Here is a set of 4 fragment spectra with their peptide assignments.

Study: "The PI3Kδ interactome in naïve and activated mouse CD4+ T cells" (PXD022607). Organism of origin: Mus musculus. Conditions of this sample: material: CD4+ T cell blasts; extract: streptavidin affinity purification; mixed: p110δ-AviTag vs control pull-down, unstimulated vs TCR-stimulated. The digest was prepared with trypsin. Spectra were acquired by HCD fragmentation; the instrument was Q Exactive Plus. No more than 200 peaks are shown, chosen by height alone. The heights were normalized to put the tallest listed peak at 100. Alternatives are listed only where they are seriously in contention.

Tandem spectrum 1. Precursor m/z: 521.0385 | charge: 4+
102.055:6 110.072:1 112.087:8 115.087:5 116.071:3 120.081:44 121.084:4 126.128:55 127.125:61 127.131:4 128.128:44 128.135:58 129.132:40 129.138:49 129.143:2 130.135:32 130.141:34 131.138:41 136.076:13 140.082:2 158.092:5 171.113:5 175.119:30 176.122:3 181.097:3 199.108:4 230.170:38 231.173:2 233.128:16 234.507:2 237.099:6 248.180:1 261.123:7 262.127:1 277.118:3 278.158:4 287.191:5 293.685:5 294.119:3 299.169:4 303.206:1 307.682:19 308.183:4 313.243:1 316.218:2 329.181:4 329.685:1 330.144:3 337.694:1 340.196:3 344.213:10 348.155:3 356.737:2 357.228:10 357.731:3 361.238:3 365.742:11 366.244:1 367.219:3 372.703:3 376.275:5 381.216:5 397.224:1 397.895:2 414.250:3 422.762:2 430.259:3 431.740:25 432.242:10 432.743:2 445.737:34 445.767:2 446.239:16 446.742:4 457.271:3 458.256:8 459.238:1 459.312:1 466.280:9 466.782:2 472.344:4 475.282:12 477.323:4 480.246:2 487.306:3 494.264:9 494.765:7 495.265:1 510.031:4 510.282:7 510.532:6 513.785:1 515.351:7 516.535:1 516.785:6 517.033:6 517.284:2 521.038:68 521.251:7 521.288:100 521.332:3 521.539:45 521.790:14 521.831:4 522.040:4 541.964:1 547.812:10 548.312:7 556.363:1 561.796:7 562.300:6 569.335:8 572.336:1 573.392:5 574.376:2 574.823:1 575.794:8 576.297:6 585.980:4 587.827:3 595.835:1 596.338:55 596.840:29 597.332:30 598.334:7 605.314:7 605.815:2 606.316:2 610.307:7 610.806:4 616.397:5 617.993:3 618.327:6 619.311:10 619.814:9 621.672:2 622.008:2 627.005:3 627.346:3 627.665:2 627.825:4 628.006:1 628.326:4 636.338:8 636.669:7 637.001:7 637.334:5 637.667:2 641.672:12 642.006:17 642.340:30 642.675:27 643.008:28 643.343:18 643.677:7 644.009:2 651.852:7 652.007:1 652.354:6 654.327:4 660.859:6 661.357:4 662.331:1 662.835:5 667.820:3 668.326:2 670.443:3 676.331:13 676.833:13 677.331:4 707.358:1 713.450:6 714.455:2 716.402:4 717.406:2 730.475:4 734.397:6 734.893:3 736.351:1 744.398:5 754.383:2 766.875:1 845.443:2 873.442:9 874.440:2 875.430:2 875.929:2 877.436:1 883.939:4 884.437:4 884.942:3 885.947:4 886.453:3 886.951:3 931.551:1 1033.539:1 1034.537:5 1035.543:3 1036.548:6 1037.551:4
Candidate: (tmt)-GGNRFEPYSNPTK(tmt)R
Est. probability: 99%
Other possibilities: none close
Mods: a TMT 6/10/11-plex tag on the N-terminus and a TMT 6/10/11-plex tag on K13 | Chemical formula: C86[13C]8H147N25[15N]2O26 | Matched intensity: 75%
Labelled peaks: 102.055 = imm E; 112.087 = imm R-NH3; 120.081 = imm F; 121.084 = imm F isotope; 126.128 = reporter; 127.125 = reporter; 127.131 = reporter; 128.128 = reporter; 128.135 = reporter; 129.132 = reporter; 129.138 = reporter; 129.143 = reporter; 130.135 = reporter; 130.141 = reporter; 131.138 = reporter; 136.076 = imm Y; 158.092 = y1-NH3; 171.113 = internal-PT-CO; 175.119 = y1; 176.122 = y1 isotope; 181.097 = internal-PT-H2O; 199.108 = internal-PT; 230.170 = cleaved tag; 231.173 = cleaved tag isotope; 233.128 = internal-PY-CO; 261.123 = internal-PY; 262.127 = internal-PY isotope; 277.118 = internal-FE; 287.191 = b1; 299.169 = b4-NH3(2+); 307.682 = b4(2+); 308.183 = b4(2+) isotope; 316.218 = a2; 330.144 = internal-PYS-H2O; 344.213 = b2; 348.155 = internal-PYS; 356.737 = y4-H2O(2+); 357.228 = y4-NH3(2+); 357.731 = y4-NH3(2+) isotope; 365.742 = y4(2+); 366.244 = y4(2+) isotope; 372.703 = b5-NH3(2+); 381.216 = b5(2+); 397.895 = y8(3+); 414.250 = y5-NH3(2+); 422.762 = y5(2+); 430.259 = a3; 445.737 = b6(2+); 446.239 = b6(2+) isotope; 446.742 = b6(2+) 2nd isotope; 457.271 = y6-H2O(2+); 458.256 = b3; 459.312 = internal-TK(tmt); 466.280 = y6(2+); 466.782 = y6(2+) isotope; 494.264 = b7(2+); 494.765 = b7(2+) isotope; 495.265 = b7(2+) 2nd isotope; 515.351 = y2-NH3; 516.535 = precursor-H2O(4+); 516.785 = precursor-NH3(4+); 517.033 = precursor-NH3(4+) isotope; 517.284 = precursor-NH3(4+) 2nd isotope; 521.038 = precursor(4+); 521.288 = precursor(4+) isotope; 521.539 = precursor(4+) 2nd isotope; 521.790 = precursor(4+) 3rd isotope; 541.964 = y11(3+); 547.812 = y7(2+); 548.312 = y7(2+) isotope; 556.363 = internal-PTK(tmt); 575.794 = b8(2+); 576.297 = b8(2+) isotope; 587.827 = y8-NH3(2+); 596.338 = y8(2+); 596.840 = y8(2+) isotope; 597.332 = b4-NH3; 598.334 = b4-NH3 isotope; 610.307 = b9-H2O(2+); 610.806 = b9-H2O(2+) isotope; 616.397 = y3-NH3; 619.311 = b9(2+); 619.814 = b9(2+) isotope; 636.338 = b13(3+); 636.669 = b13(3+) isotope; 637.001 = b13(3+) 2nd isotope; 637.334 = b13(3+) 3rd isotope; 651.852 = y9-H2O(2+); 652.354 = y9-H2O(2+) isotope; 660.859 = y9(2+); 661.357 = y9(2+) isotope; 667.820 = b10-NH3(2+); 668.326 = b10-NH3(2+) isotope; 676.331 = b10(2+); 676.833 = b10(2+) isotope; 677.331 = b10(2+) 2nd isotope; 713.450 = y4-NH3; 714.455 = y4-NH3 isotope; 730.475 = y4; 734.397 = y10(2+); 734.893 = y10(2+) isotope; 744.398 = b5-NH3; 766.875 = b12-NH3(2+); 873.442 = b6-NH3; 874.440 = b6-NH3 isotope; 931.551 = y6

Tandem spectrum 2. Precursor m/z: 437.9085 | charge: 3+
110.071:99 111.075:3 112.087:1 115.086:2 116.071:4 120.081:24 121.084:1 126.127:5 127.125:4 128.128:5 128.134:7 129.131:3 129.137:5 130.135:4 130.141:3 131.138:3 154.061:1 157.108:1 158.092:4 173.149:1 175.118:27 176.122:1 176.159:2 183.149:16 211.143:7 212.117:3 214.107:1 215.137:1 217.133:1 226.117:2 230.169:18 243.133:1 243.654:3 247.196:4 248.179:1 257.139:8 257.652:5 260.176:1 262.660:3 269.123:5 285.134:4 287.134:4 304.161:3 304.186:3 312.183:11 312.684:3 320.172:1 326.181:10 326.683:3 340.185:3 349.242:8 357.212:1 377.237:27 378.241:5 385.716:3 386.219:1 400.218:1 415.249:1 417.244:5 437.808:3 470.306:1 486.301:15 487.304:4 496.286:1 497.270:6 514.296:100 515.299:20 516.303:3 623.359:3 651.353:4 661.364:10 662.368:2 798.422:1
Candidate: (tmt)-FHHFPIER
Est. probability: 99%
Other possibilities: none close
Mods: a TMT 6/10/11-plex tag on the N-terminus | Chemical formula: C60[13C]4H91N16[15N]O13 | Matched intensity: 89%
Labelled peaks: 110.071 = imm H; 111.075 = imm H isotope; 112.087 = imm R-NH3; 120.081 = imm F; 121.084 = imm F isotope; 126.127 = reporter; 127.125 = reporter; 128.128 = reporter; 128.134 = reporter; 129.131 = reporter; 129.137 = reporter; 130.135 = reporter; 130.141 = reporter; 131.138 = reporter; 157.108 = y1-H2O; 158.092 = y1-NH3; 175.118 = y1; 176.122 = y1 isotope; 183.149 = internal-PI-CO; 211.143 = internal-PI; 215.137 = internal-IE-CO; 230.169 = cleaved tag; 243.133 = internal-IE; 257.139 = internal-HF-CO; 257.652 = b2(2+); 285.134 = internal-HF; 287.134 = y2-NH3; 304.161 = y2; 326.181 = b3(2+); 326.683 = b3(2+) isotope; 340.185 = internal-PIE; 349.242 = a1; 377.237 = b1; 378.241 = b1 isotope; 400.218 = y3-NH3; 417.244 = y3; 486.301 = a2; 487.304 = a2 isotope; 496.286 = b2-H2O; 497.270 = y4-NH3; 514.296 = b2; 515.299 = b2 isotope; 516.303 = b2 2nd isotope; 623.359 = a3; 651.353 = b3; 661.364 = y5; 662.368 = y5 isotope; 798.422 = b4

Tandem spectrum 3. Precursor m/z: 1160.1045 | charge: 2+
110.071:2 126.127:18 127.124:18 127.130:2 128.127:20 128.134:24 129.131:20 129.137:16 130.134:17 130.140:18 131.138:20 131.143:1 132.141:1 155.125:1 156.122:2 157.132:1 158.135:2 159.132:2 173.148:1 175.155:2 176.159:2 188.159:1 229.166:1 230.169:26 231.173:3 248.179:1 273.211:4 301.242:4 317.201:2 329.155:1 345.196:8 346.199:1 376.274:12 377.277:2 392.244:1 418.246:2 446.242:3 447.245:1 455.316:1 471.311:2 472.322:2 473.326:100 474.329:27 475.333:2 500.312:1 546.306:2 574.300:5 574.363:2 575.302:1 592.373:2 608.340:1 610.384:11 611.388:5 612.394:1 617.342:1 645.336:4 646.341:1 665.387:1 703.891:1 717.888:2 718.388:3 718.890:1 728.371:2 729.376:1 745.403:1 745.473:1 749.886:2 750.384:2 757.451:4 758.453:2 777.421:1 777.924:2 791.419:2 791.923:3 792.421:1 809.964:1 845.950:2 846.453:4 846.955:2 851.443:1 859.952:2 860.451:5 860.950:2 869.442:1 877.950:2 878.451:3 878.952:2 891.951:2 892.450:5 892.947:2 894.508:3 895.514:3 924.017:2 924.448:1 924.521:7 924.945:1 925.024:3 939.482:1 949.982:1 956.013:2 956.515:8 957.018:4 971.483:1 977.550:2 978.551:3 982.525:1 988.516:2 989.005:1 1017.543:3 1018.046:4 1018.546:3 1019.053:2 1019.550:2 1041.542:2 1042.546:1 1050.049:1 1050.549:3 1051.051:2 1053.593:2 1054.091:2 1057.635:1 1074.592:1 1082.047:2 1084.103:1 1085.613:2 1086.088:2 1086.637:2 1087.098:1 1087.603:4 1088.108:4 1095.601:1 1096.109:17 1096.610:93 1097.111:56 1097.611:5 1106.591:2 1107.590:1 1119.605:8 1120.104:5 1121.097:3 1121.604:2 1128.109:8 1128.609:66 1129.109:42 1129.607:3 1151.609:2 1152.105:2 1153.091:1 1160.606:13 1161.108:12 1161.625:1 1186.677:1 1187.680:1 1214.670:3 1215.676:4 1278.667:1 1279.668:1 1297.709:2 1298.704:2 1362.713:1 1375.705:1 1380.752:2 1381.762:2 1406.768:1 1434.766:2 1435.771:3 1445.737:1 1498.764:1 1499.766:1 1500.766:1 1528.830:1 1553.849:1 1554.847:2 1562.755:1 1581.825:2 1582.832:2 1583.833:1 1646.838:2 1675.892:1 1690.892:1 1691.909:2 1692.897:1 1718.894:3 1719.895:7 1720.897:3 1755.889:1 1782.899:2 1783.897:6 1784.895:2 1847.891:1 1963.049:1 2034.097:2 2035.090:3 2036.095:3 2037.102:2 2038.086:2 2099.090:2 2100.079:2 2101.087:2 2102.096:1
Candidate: (tmt)-DTQAM(ox)K(tmt)EM(ox)HFHPK(tmt)
Est. probability: 99%
Other possibilities: none close
Mods: a TMT 6/10/11-plex tag on the N-terminus, oxidation on M5, a TMT 6/10/11-plex tag on K6, oxidation on M8 and a TMT 6/10/11-plex tag on K13 | Chemical formula: C93[13C]12H166N23[15N]3O28S2 | Matched intensity: 44%
Labelled peaks: 110.071 = imm H; 126.127 = reporter; 127.124 = reporter; 127.130 = reporter; 128.127 = reporter; 128.134 = reporter; 129.131 = reporter; 129.137 = reporter; 130.134 = reporter; 130.140 = reporter; 131.138 = reporter; 131.143 = reporter; 132.141 = reporter isotope; 230.169 = cleaved tag; 231.173 = cleaved tag isotope; 317.201 = a1; 345.196 = b1; 346.199 = b1 isotope; 376.274 = y1; 377.277 = y1 isotope; 418.246 = a2; 446.242 = b2; 447.245 = b2 isotope; 455.316 = y2-H2O; 473.326 = y2; 474.329 = y2 isotope; 475.333 = y2 2nd isotope; 546.306 = a3; 574.300 = b3; 575.302 = b3 isotope; 592.373 = y3-H2O; 610.384 = y3; 611.388 = y3 isotope; 612.394 = y3 2nd isotope; 617.342 = a4; 645.336 = b4; 646.341 = b4 isotope; 728.371 = b5-CH4SO; 729.376 = b5-CH4SO isotope; 757.451 = y4; 758.453 = y4 isotope; 894.508 = y5; 895.514 = y5 isotope; 977.550 = y6-CH4SO; 1041.542 = y6; 1042.546 = y6 isotope; 1106.591 = y7-CH4SO; 1107.590 = y7-CH4SO isotope; 1128.109 = precursor-CH4SO(2+); 1214.670 = b7-CH4SO; 1215.676 = b7-CH4SO isotope; 1278.667 = b7; 1279.668 = b7 isotope; 1498.764 = b9-CH4SO; 1499.766 = b9-CH4SO isotope; 1500.766 = b9-CH4SO 2nd isotope; 1562.755 = b9; 1782.899 = b11-CH4SO

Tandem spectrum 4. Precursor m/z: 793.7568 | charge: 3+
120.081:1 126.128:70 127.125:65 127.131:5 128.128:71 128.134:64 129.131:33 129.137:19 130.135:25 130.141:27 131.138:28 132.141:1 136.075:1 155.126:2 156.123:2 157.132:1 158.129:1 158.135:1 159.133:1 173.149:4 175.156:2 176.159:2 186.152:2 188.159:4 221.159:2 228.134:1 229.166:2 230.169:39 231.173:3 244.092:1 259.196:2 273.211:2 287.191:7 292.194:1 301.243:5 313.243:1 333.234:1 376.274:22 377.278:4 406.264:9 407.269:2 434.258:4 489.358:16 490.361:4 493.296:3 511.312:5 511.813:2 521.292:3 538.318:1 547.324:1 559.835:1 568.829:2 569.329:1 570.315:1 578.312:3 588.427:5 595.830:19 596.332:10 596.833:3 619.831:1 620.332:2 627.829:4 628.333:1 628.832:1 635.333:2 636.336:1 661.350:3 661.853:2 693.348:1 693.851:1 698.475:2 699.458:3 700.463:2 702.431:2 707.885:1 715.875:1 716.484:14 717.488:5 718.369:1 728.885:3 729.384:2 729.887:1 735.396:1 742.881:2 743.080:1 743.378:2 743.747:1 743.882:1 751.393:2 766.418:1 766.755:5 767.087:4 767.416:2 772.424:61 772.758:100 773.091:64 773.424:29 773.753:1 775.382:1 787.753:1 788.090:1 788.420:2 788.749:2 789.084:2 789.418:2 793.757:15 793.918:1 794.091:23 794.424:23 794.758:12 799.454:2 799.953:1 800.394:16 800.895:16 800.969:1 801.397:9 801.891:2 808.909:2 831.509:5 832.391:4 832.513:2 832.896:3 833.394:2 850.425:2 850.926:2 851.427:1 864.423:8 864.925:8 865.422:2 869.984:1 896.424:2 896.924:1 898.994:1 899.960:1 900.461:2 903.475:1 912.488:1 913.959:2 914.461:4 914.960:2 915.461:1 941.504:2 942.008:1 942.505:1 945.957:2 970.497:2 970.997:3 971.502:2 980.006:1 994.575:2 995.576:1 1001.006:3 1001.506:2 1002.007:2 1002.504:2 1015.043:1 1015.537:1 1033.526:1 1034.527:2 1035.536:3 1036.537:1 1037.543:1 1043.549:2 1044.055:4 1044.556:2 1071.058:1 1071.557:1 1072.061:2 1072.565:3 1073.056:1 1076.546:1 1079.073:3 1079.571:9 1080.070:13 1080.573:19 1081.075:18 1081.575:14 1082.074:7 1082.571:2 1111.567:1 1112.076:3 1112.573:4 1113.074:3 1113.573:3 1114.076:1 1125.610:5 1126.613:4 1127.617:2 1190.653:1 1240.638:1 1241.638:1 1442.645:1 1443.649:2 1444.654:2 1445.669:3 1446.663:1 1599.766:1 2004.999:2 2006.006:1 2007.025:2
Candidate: (tmt)-GFSGGM(ox)K(tmt)DMYDQVLK(tmt)
Est. probability: 99%
Other possibilities: none close
Mods: a TMT 6/10/11-plex tag on the N-terminus, oxidation on M6, a TMT 6/10/11-plex tag on K7 and a TMT 6/10/11-plex tag on K15 | Chemical formula: C97[13C]12H174N21[15N]3O30S2 | Matched intensity: 72%
Labelled peaks: 120.081 = imm F; 126.128 = reporter; 127.125 = reporter; 127.131 = reporter; 128.128 = reporter; 128.134 = reporter; 129.131 = reporter; 129.137 = reporter; 130.135 = reporter; 130.141 = reporter; 131.138 = reporter; 132.141 = reporter isotope; 136.075 = imm Y; 230.169 = cleaved tag; 231.173 = cleaved tag isotope; 259.196 = a1; 287.191 = b1; 376.274 = y1; 377.278 = y1 isotope; 406.264 = a2; 407.269 = a2 isotope; 434.258 = b2; 489.358 = y2; 490.361 = y2 isotope; 493.296 = a3; 521.292 = b3; 570.315 = b7(2+); 578.312 = b4; 588.427 = y3; 620.332 = y12(3+); 627.829 = b8(2+); 628.333 = b8(2+) isotope; 628.832 = b8(2+) 2nd isotope; 635.333 = b5; 636.336 = b5 isotope; 693.348 = b9(2+); 693.851 = b9(2+) isotope; 698.475 = y4-H2O; 699.458 = y4-NH3; 700.463 = y4-NH3 isotope; 716.484 = y4; 717.488 = y4 isotope; 718.369 = b6-CH4SO; 772.424 = precursor-CH4SO(3+); 772.758 = precursor-CH4SO(3+) isotope; 773.091 = precursor-CH4SO(3+) 2nd isotope; 773.424 = precursor-CH4SO(3+) 3rd isotope; 787.753 = precursor-H2O(3+); 788.090 = precursor-H2O(3+) isotope; 788.420 = precursor-H2O(3+) 2nd isotope; 788.749 = precursor-H2O(3+) 3rd isotope; 793.757 = precursor(3+); 794.091 = precursor(3+) isotope; 794.424 = precursor(3+) 2nd isotope; 794.758 = precursor(3+) 3rd isotope; 799.454 = y9(2+); 799.953 = y9(2+) isotope; 831.509 = y5; 832.391 = b11(2+); 832.513 = y5 isotope; 832.896 = b11(2+) isotope; 833.394 = b11(2+) 2nd isotope; 896.424 = b12(2+); 896.924 = b12(2+) isotope; 945.957 = b13(2+); 994.575 = y6; 995.576 = y6 isotope; 1125.610 = y7; 1126.613 = y7 isotope; 1127.617 = y7 2nd isotope; 1190.653 = b8-CH4SO; 1240.638 = y8; 1241.638 = y8 isotope